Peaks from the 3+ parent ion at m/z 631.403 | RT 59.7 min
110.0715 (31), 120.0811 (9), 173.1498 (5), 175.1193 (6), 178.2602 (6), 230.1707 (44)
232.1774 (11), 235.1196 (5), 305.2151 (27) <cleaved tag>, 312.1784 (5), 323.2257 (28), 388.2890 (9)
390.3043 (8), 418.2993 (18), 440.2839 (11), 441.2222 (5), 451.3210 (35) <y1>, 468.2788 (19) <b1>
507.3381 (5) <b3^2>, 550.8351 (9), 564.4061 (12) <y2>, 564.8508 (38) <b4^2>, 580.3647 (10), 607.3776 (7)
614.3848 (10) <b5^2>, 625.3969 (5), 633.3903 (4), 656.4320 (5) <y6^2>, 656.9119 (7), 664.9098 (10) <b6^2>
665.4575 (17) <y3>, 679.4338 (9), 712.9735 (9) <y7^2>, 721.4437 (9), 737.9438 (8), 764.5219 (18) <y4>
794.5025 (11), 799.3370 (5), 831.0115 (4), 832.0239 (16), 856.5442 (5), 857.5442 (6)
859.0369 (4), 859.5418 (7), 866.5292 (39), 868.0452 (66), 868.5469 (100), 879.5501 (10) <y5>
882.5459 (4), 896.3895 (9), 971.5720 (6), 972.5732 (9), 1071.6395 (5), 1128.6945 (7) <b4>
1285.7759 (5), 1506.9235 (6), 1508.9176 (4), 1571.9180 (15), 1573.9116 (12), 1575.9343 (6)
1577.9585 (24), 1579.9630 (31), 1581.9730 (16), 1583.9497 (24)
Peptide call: (tmtpro)-YLK(tmtpro)DVTLK(tmtpro)
Match confidence: 90%
Modifications: a TMTpro tag on the N-terminus, a TMTpro tag on K3 and a TMTpro tag on K8 | Theoretical neutral mass: 1891.1964 Da | Bond coverage: 7 of 7 | Observed mass: 1891.187 Da

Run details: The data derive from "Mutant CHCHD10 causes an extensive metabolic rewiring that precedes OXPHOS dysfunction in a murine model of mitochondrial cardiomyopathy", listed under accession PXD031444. The biological source of the sample is Mus musculus. Sample conditions: material: heart. Digestion enzyme: trypsin. The instrument was Orbitrap Fusion Lumos, and the fragmentation method was HCD.